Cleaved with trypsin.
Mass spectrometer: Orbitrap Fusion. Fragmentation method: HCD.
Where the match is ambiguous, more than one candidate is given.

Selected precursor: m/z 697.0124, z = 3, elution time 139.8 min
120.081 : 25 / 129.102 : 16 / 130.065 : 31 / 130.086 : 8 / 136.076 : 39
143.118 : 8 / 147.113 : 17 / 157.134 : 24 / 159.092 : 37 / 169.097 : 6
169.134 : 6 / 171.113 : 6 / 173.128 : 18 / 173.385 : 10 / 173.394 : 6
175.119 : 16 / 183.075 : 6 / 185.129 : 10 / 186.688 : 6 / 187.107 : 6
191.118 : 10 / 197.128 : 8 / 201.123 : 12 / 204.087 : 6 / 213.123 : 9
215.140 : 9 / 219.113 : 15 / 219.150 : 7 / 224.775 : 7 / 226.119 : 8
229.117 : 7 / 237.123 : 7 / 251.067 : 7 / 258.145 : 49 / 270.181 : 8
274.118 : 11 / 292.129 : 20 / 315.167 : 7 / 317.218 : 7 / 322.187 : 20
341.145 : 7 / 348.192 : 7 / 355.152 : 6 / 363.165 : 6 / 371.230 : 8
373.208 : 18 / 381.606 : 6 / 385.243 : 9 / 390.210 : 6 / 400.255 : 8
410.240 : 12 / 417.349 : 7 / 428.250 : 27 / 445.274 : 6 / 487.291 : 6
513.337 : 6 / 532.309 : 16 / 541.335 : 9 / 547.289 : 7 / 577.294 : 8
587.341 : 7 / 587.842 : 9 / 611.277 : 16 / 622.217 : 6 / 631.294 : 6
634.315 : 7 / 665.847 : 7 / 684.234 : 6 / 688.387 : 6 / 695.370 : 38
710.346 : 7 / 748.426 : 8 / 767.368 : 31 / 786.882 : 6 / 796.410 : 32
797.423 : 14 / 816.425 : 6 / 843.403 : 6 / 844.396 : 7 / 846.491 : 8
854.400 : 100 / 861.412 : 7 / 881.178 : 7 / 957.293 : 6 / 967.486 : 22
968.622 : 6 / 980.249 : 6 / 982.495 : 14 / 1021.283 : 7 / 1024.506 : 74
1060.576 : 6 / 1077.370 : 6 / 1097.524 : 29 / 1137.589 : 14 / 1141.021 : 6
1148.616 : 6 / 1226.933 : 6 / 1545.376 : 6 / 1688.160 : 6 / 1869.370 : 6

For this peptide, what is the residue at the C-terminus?
Lysine, written K.

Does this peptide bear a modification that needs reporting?
No.

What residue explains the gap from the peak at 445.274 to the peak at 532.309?
The spacing of 87.035 matches serine (S), whose residue mass is 87.032.

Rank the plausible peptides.
1. AIYQASGSTIDWTYSQGIK - 0.99

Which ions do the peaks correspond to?
258.145 [y5-NH3^2], 136.076 [imm(Y)], 695.370 [y6], 159.092 [imm(W)], 796.410 [y7], 1097.524 [y9], 428.250 [y4-NH3], 157.134 [a2], 147.113 [y1], 129.102 [y1-H2O], 532.309 [y5], 982.495 [y8], 185.129 [b2], 130.086 [y1-NH3], 861.412 [b9-H2O], 547.289 [b5], 348.192 [b3], 317.218 [y3], 634.315 [b6], 445.274 [y4], 363.165 [int YQA]

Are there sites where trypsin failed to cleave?
None.

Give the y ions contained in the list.
y1, y3, y4, y5, y6, y7, y8 and y9.

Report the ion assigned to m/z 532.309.
That's y5 at m/z 532.309, in other words the last 5 residues (SQGIK), charge 1+.

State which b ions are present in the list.
b2, b3, b5 and b6.